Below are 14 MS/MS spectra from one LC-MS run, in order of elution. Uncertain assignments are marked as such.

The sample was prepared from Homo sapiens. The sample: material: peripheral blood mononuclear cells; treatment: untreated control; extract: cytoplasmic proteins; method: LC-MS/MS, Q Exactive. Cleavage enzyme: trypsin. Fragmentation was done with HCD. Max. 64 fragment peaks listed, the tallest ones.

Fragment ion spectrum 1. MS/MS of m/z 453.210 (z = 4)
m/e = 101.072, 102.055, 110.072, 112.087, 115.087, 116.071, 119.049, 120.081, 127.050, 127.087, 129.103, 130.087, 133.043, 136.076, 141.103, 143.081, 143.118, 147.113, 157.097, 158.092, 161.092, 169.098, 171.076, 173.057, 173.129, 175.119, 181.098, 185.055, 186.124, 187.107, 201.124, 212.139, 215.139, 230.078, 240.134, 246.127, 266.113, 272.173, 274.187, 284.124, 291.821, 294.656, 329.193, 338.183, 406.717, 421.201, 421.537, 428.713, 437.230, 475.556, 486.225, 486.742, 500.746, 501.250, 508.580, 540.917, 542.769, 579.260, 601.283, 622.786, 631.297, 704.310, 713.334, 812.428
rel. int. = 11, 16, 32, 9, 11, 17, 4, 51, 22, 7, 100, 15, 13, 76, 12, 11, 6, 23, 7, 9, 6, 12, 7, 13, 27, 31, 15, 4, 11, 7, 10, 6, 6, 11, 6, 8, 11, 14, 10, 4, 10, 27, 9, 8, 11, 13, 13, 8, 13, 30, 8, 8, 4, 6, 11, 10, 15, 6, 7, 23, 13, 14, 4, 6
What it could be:
#1 GN[+0.9840]NVYC[+57.0215]LDREC[+57.0215]RPR | probable, 95%
Molecular formula: C72H116N26O25S2; Residues whose order the peaks leave open: G1-N2, C6-D8, R9-E10, C11-R12
Ion assignments:
ion	m/z
immonium E	102.06
immonium R-NH3	112.09
immonium C(cam)	133.04
immonium Y	136.08
y1-NH3	158.09
b2	173.06
y1	175.12
y2	272.17
y6^3+	291.82
y4^2+	294.66
y9^3+	421.20
y9^3+ M+1	421.54
y6-NH3^2+	428.71
y6^2+	437.23
y10^3+	475.56
y7-NH3^2+	486.23
y11^3+	508.58
y8-NH3^2+	542.77
y9-NH3^2+	622.79
y9^2+	631.30

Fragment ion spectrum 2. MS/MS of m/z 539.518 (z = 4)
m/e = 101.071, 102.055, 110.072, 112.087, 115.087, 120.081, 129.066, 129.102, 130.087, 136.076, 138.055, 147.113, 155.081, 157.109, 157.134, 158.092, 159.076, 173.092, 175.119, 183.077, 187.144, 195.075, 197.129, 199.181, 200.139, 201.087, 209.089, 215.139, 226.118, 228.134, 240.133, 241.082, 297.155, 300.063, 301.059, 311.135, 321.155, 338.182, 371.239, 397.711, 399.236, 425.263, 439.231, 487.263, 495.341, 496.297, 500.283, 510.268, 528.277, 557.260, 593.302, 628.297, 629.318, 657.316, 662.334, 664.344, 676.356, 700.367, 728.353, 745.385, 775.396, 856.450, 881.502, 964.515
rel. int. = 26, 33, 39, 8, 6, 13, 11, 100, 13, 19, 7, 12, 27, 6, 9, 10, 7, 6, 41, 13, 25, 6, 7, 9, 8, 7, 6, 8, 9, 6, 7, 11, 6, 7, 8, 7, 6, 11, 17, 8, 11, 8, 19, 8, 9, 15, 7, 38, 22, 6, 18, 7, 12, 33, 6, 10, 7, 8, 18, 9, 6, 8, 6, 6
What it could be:
#1 RLEEEAKNKAEEAM[+15.9949]ATYR | confident, 99%
Molecular formula: C89H147N27O33S; Residues whose order the peaks leave open: R1-E3, N8-M14
Ion assignments:
ion	m/z
immonium E	102.06
immonium R-NH3	112.09
immonium Y	136.08
y1-H2O	157.11
y1-NH3	158.09
y1	175.12
y2-NH3	321.16
y2	338.18
a3	371.24
b3	399.24
y3	439.23
a4	500.28
y4	510.27
b4	528.28
y5-CH4SO	593.30
b5	657.32
y6-CH4SO	664.34
a6	700.37
b6	728.35
b7	856.45

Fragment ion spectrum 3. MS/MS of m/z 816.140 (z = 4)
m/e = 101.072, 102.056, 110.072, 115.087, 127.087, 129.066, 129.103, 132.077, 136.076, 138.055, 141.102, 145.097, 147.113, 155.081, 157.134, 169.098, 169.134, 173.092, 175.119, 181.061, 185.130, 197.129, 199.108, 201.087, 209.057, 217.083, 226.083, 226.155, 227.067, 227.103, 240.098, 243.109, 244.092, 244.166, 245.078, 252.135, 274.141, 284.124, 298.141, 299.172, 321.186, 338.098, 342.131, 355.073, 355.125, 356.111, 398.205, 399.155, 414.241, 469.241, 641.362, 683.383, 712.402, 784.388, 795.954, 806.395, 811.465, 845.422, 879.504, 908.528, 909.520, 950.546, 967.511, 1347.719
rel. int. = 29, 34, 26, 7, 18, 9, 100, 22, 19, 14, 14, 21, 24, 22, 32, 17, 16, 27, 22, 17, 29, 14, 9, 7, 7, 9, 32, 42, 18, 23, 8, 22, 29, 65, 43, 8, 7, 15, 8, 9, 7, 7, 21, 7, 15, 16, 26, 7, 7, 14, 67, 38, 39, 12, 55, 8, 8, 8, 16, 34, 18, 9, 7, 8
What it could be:
#1 LANQ[+0.9840]DEGPEDEEDEVPKKQNSPVAPTAQPK | likely, 70%
#2 LAN[+0.9840]QDEGPEDEEDEVPKKQNSPVAPTAQPK | unlikely, 10%
#3 LANQDEGPEDEEDEVPKKQNSPVAPTAQPK via the M+1 peak | unlikely, 10%
Ion assignments (top candidate):
ion	m/z
immonium Q	101.07
immonium E	102.06
y1-H2O	129.10
y1	147.11
a2	157.13
b2	185.13
y2-H2O	226.16
y2	244.17
EGP internal	284.12
b3	299.17
y6^2+	321.19
PED internal	342.13
NSPV internal	398.21
DEGP internal	399.16
y6	641.36
y13^2+	683.38
y7	712.40
y15^2+	795.95
y8	811.47
y9	908.53
y18^2+	967.51

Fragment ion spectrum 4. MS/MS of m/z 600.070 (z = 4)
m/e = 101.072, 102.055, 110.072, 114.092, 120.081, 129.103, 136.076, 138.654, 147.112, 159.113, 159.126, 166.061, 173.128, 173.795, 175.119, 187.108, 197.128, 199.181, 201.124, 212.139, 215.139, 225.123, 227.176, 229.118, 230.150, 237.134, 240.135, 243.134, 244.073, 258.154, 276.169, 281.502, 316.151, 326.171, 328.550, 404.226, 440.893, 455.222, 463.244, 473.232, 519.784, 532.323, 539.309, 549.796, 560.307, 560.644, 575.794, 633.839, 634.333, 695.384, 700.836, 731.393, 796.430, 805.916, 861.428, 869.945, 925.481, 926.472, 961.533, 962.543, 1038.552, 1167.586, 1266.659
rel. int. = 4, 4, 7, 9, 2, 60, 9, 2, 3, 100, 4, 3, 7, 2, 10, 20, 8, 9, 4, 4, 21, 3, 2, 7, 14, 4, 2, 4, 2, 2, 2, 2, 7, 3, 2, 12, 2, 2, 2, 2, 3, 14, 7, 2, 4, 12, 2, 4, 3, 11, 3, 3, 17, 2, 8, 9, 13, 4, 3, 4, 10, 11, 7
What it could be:
#1 SVEITKQDTKVELETYKQTR via the M+1 peak | likely, 80%
#2 SVEITKQ[+0.9840]DTKVELETYKQTR | unlikely, 5%
A deamidated peptide is hard to tell from a heavier isotope of the unmodified one.
Ion assignments (top candidate):
ion	m/z
immonium Q	101.07
immonium E	102.06
immonium Y	136.08
a2	159.11
y1	175.12
b2	187.11
IT-H2O internal	197.13
VE-CO internal	201.12
TK-H2O internal	212.14
IT internal	215.14
EI-H2O internal	225.12
VE internal	229.12
TK internal	230.15
EI internal	243.13
y2-H2O	258.15
y2	276.17
b3	316.15
y3	404.23
y7^2+	463.24
TKQD internal	473.23
y8^2+	519.78
y4	532.32
y9-NH3^2+	575.79
y10^2+	633.84
y5	695.38
y6	796.43
y13^2+	805.92
y14-NH3^2+	861.43
y14^2+	869.95
y7	925.48
y8	1038.55
y9	1167.59
y10	1266.66

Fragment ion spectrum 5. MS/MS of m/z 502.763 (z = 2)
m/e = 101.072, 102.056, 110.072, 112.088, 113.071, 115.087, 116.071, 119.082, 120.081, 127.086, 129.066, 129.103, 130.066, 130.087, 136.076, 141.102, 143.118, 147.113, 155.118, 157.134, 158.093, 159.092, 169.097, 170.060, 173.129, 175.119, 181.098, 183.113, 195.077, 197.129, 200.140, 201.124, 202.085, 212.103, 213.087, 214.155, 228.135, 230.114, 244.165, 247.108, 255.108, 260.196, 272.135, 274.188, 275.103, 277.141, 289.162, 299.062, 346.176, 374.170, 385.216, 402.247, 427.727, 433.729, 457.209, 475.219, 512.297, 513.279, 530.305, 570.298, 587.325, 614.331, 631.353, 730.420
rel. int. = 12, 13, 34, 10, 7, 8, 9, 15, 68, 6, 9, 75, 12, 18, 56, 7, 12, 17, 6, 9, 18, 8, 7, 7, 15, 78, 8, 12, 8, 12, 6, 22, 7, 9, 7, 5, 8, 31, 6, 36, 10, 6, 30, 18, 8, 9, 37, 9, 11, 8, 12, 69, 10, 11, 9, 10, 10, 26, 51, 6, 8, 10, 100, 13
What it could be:
#1 [-17.0265]-QYVTQINR | confident, 99%
Molecular formula: C44H69N13O14; Residues whose order the peaks leave open: Q1-Y2
Ion assignments:
ion	m/z
immonium Q	101.07
immonium R-NH3	112.09
immonium Y	136.08
y1-NH3	158.09
VT-CO internal	173.13
y1	175.12
VT-H2O internal	183.11
IN-CO internal	200.14
VT internal	201.12
TQ-H2O internal	212.10
IN internal	228.14
TQ internal	230.11
a2	247.11
y2-NH3	272.14
b2	275.10
y2	289.16
a3	346.18
b3	374.17
y3-NH3	385.22
y3	402.25
b4-H2O	457.21
b4	475.22
y4-H2O	512.30
y4-NH3	513.28
y4	530.31
y5-NH3	614.33
y5	631.35
y6	730.42

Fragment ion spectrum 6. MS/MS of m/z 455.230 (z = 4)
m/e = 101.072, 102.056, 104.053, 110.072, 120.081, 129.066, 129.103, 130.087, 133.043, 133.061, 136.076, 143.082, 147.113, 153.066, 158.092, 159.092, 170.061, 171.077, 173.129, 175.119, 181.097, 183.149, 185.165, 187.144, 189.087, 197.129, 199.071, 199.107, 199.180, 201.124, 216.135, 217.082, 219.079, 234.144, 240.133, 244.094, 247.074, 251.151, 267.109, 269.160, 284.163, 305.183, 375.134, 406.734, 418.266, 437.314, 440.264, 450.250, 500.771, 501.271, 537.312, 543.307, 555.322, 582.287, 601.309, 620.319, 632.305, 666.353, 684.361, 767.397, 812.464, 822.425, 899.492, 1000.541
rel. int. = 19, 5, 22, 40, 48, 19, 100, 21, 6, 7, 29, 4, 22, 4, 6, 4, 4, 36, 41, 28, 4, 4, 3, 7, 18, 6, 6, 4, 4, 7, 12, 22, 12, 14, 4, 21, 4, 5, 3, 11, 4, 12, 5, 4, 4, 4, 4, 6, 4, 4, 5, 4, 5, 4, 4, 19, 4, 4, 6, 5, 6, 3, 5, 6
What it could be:
#1 TDMDQ[+0.9840]IITSKEHLASK | probable, 90%
#2 TDMDQIITSKEHLASK via the M+1 peak | unlikely, 5%
A deamidated peptide is hard to tell from a heavier isotope of the unmodified one.
Molecular formula: C76H128N20O29S; Residues whose order the peaks leave open: T1-D2, M3-I7
Ion assignments (top candidate):
ion	m/z
immonium E	102.06
immonium M	104.05
immonium H	110.07
y1-H2O	129.10
y1-NH3	130.09
y1	147.11
a2	189.09
b2-H2O	199.07
y4-NH3^2+	201.12
y2-H2O	216.14
b2	217.08
y2	234.14
y5-H2O^2+	269.16
y3	305.18
y7^2+	406.73
y4	418.27
y8^2+	450.25
y9^2+	500.77
y9^2+ M+1	501.27
y5-H2O	537.31
y5	555.32
y6-H2O	666.35
y6	684.36
y7	812.46
y8	899.49
y9	1000.54

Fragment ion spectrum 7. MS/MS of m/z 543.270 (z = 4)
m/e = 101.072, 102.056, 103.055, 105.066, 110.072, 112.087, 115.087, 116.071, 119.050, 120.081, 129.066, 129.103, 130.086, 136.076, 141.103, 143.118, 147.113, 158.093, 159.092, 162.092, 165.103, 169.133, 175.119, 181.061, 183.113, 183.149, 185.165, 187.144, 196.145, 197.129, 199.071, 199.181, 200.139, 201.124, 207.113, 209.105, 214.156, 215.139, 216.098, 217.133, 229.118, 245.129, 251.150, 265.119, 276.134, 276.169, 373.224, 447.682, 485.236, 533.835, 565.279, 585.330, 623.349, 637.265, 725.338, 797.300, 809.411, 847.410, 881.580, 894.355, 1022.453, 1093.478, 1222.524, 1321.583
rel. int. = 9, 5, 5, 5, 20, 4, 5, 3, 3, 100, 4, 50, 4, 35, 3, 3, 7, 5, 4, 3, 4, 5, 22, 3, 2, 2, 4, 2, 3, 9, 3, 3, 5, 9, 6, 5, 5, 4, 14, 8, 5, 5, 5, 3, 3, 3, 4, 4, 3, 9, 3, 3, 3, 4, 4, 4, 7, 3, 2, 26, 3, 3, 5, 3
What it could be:
#1 FSQLPFKVEAKPC[+57.0215]TSNC[+57.0215]R via the M+1 peak | probable, 90%
Molecular formula: C94H149N27O28S2; Residues whose order the peaks leave open: F1-L4, P5-F6, T14-C17
Ion assignments:
ion	m/z
immonium Q	101.07
immonium E	102.06
immonium R-NH3	112.09
immonium F	120.08
y1-NH3	158.09
y1	175.12
a2	207.11
PFK internal	373.22
y7^2+	447.68
y14^3+	565.28
y5	637.27
y12^2+	725.34
y6	797.30
y14^2+	847.41
y7	894.36
y8	1022.45
y9	1093.48
y10	1222.52
y11	1321.58

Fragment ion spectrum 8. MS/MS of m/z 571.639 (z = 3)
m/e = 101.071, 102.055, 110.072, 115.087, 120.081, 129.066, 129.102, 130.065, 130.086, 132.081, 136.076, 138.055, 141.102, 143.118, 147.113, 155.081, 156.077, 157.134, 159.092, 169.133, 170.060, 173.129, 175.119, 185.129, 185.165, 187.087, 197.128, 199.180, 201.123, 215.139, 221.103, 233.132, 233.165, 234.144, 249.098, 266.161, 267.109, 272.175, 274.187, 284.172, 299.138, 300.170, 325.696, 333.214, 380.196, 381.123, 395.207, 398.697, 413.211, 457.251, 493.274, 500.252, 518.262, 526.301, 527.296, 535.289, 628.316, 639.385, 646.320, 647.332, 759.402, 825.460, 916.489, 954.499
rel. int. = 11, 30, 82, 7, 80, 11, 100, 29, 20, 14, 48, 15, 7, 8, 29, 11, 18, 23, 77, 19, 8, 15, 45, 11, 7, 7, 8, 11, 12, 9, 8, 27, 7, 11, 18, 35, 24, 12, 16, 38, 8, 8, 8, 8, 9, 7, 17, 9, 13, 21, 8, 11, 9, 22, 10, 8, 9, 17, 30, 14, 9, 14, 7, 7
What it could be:
#1 M[+15.9949]IKEQIEWLIEHK | confident, 99%
Molecular formula: C78H125N19O22S; Residues whose order the peaks leave open: M1-E4
Ion assignments:
ion	m/z
immonium Q	101.07
immonium E	102.06
immonium H	110.07
y1-H2O	129.10
y1-NH3	130.09
y1	147.11
immonium W	159.09
b2-CH4SO	197.13
a2	233.13
y2-H2O	266.16
y2	284.17
y3-H2O	395.21
y3	413.21
LIEH internal	493.27
b4-H2O	500.25
b4	518.26
y4	526.30
b5-H2O	628.32
y5	639.39
b5	646.32
b6	759.40
y6	825.46
y7	954.50

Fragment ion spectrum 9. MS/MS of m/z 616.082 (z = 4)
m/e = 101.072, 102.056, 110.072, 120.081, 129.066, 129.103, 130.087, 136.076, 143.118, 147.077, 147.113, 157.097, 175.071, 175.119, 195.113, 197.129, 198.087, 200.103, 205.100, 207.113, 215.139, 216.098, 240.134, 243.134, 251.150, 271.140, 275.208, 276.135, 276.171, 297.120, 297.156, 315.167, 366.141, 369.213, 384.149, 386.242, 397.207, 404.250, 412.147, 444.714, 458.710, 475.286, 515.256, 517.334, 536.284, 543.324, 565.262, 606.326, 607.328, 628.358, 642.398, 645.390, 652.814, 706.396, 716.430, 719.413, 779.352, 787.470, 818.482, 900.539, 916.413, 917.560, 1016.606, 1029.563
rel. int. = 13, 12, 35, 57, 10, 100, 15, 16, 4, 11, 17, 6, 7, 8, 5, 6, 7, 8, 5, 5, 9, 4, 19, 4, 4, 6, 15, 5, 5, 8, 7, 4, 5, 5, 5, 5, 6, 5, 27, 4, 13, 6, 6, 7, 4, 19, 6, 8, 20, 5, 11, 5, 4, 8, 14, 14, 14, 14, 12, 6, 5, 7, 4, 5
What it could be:
#1 SSFKDVDHLFQKELAAQLEKK | confident, 99%
Molecular formula: C111H177N29O34; Residues whose order the peaks leave open: F3-D5, V6-D7, F10-Q11, K12-E13
Ion assignments:
ion	m/z
immonium Q	101.07
immonium E	102.06
immonium H	110.07
immonium F	120.08
y1-H2O	129.10
y1-NH3	130.09
a2	147.08
y1	147.11
b2	175.07
AAQ internal	271.14
y2	275.21
y3-H2O	386.24
y3	404.25
b8^2+	458.71
b9^2+	515.26
y4	517.33
b5	565.26
y5-NH3	628.36
y5	645.39
b11^2+	652.81
y6	716.43
b7	779.35
y7	787.47
y8	900.54
b8	916.41

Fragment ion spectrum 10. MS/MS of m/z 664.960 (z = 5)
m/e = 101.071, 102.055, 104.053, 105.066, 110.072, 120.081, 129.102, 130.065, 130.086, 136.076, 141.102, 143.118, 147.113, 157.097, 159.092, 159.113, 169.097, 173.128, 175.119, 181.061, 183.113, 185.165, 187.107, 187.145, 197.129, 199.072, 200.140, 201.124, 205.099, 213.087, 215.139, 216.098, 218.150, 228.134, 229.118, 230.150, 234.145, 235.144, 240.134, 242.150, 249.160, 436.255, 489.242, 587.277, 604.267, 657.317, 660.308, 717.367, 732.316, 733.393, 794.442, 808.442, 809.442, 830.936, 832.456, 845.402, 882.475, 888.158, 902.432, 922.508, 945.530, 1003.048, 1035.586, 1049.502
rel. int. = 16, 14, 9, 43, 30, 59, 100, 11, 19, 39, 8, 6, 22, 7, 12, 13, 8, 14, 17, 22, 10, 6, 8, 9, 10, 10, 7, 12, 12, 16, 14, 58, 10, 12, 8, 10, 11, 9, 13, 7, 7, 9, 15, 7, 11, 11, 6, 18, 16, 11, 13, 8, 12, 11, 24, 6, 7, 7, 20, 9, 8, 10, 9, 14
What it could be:
#1 SQLNSQSVEITKLQTEKQELLQKTEAFAK via the M+1 peak | unlikely, 35%
#2 SQLN[+0.9840]SQSVEITKLQTEKQELLQKTEAFAK | unlikely, 35%
#3 SQLNSQ[+0.9840]SVEITKLQTEKQELLQKTEAFAK | unlikely, 20%
Ion assignments (top candidate):
ion	m/z
immonium Q	101.07
immonium E	102.06
immonium F	120.08
y1-H2O	129.10
y1-NH3	130.09
y1	147.11
y3^2+	183.11
b2-NH3	199.07
y2-H2O	200.14
y2-NH3	201.12
b2	216.10
y2	218.15
y4	436.26
y7	794.44
y15^2+	882.48
y23^3+	888.16
y8	922.51
y17^2+	1003.05
y9	1035.59

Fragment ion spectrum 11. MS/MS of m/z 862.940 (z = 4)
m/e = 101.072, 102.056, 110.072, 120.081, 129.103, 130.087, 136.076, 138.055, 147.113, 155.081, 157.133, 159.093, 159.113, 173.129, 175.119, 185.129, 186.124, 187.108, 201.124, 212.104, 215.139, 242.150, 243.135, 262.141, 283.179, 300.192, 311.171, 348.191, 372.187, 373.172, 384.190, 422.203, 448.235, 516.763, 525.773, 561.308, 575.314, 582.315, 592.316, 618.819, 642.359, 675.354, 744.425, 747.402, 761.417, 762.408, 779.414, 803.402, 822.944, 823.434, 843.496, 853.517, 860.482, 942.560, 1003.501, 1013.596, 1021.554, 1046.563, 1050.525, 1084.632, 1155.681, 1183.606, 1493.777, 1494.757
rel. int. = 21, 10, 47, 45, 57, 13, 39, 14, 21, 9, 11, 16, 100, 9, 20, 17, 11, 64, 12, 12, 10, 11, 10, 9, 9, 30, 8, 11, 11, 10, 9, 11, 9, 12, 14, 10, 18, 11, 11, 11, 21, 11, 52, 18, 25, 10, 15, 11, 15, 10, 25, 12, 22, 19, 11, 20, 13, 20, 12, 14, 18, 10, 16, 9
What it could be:
#1 SVLAAEAVRDHSLLEGC[+57.0215]FPGGVHWVSVGKQDK | probable, 90%
Molecular formula: C152H238N44O46S; Residues whose order the peaks leave open: S1-V2, A4-S12, L14-F18, P19-V22, S26-V27, G28-Q30
Ion assignments:
ion	m/z
immonium Q	101.07
immonium E	102.06
immonium H	110.07
immonium F	120.08
y1-H2O	129.10
y1-NH3	130.09
y1	147.11
PG internal	155.08
LA-CO internal	157.13
immonium W	159.09
a2	159.11
SL-CO internal	173.13
LA internal	185.13
GK internal	186.12
b2	187.11
SL internal	201.12
PGG internal	212.10
LE-CO internal	215.14
LE internal	243.14
y2	262.14
b3	300.19
PGGV internal	311.17
y3-H2O	372.19
y3-NH3	373.17
y5	575.31
y10^2+	592.32
b12^2+	618.82
b13^2+	675.35
y14^2+	747.40
y7	761.42
y8	860.48
y9	1046.56
y19^2+	1050.53
y10	1183.61
y14	1493.78

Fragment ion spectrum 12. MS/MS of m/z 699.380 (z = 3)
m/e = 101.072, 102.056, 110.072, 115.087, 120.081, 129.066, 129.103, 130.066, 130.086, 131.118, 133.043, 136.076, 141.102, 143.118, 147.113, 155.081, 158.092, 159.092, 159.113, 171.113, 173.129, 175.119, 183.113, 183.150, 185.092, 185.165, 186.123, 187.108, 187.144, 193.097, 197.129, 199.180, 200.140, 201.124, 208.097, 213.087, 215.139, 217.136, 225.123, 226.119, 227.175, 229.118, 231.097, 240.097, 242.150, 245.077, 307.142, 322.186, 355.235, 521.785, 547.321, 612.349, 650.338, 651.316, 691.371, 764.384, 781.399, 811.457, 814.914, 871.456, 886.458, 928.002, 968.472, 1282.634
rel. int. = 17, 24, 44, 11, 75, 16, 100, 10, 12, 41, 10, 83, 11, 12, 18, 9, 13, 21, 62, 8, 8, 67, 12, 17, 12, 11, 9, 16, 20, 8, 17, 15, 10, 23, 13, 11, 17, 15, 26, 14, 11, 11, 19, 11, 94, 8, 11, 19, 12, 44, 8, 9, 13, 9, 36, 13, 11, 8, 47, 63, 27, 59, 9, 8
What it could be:
#1 LQILTEVAADRPC[+57.0215]PPFLR | probable, 90%
Molecular formula: C94H154N26O26S; Residues whose order the peaks leave open: L1-Q2, E6-V7, A8-D10, P12-L17
Ion assignments:
ion	m/z
immonium Q	101.07
immonium E	102.06
immonium F	120.08
immonium C(cam)	133.04
y1-NH3	158.09
y1	175.12
b2-NH3	225.12
b2	242.15
b3	355.24
y8^2+	521.79
y5-NH3	612.35
y11^2+	650.34
y13^2+	764.38
y14^2+	814.91
y15^2+	871.46
y7	886.46
y16^2+	928.00
y11-NH3	1282.63

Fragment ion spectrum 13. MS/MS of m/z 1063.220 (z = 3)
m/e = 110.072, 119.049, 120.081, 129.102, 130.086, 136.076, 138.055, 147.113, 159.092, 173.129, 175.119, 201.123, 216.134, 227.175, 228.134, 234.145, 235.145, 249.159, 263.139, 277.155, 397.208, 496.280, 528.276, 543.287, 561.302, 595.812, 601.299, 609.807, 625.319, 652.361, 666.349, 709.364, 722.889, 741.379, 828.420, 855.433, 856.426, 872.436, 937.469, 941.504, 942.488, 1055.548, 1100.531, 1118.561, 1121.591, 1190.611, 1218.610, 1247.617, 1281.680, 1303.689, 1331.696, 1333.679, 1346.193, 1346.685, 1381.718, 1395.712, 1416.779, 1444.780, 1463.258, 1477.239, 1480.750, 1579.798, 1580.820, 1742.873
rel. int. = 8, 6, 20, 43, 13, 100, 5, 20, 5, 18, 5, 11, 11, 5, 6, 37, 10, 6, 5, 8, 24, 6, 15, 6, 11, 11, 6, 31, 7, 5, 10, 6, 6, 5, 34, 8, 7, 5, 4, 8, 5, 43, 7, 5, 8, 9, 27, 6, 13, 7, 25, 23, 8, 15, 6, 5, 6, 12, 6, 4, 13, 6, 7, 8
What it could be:
#1 SLADRLGDLNYLIYVFPDRPKDEVYSK via the M+1 peak | probable, 90%
Molecular formula: C146H224N36O44; Residues whose order the peaks leave open: S1-L2, A3-R5, L6-D8, P17-D18, R19-D22
Ion assignments:
ion	m/z
immonium F	120.08
y1-H2O	129.10
y1-NH3	130.09
immonium Y	136.08
y1	147.11
a2	173.13
b2	201.12
y2-H2O	216.13
LI internal	227.18
LN internal	228.13
y2	234.15
YL-CO internal	249.16
b5-H2O^2+	263.14
YL internal	277.16
y3	397.21
y4	496.28
b10^2+	528.28
b5	543.29
y9^2+	561.30
b11-NH3^2+	601.30
b11^2+	609.81
y5	625.32
b12^2+	666.35
PDRPKD internal	709.36
b13^2+	722.89
b8	828.42
b9	941.50
b10	1055.55
y9	1121.59
a11	1190.61
b11	1218.61
b22^2+	1281.68
b12	1331.70
y11	1333.68
b23^2+	1346.19
b23^2+ M+1	1346.69
b24^2+	1395.71
a13	1416.78
b13	1444.78
y12	1480.75
y13	1579.80
y14	1742.87

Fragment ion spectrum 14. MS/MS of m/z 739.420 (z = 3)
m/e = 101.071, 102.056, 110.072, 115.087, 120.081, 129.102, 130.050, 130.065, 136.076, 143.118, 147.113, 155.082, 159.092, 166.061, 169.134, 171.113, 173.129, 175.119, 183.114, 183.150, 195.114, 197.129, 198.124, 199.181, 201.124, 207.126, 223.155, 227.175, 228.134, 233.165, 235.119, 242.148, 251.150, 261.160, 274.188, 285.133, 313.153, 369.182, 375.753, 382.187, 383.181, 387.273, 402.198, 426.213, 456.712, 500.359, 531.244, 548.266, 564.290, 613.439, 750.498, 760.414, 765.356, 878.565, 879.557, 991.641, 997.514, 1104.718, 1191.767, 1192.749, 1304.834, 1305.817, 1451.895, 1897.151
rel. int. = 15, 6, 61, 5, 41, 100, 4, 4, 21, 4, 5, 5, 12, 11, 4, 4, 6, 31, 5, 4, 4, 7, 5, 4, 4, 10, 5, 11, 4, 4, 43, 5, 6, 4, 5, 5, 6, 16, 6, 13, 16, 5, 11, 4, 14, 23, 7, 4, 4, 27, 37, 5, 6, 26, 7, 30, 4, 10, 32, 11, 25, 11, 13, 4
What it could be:
#1 DSKAEPHFLSILQHLLLVR | confident, 99%
Molecular formula: C102H166N28O27; Residues whose order the peaks leave open: D1-A4, P6-H7
Ion assignments:
ion	m/z
immonium Q	101.07
immonium E	102.06
immonium H	110.07
immonium F	120.08
LS-CO internal	173.13
y1	175.12
LS-H2O internal	183.11
IL-CO internal	199.18
LS internal	201.12
PH-CO internal	207.13
HL-CO internal	223.16
IL internal	227.18
FL-CO internal	233.17
PH internal	235.12
LQ internal	242.15
HL internal	251.15
FL internal	261.16
y2	274.19
HF internal	285.13
b3-H2O	313.15
y6^2+	375.75
PHF internal	382.19
b7^2+	383.18
y3	387.27
b4	402.20
b8^2+	456.71
y4	500.36
b5	531.24
b10-NH3^2+	548.27
y5	613.44
y6	750.50
b7	765.36
y7	878.57
y8	991.64
y9	1104.72
y10	1191.77
y11	1304.83
y12	1451.90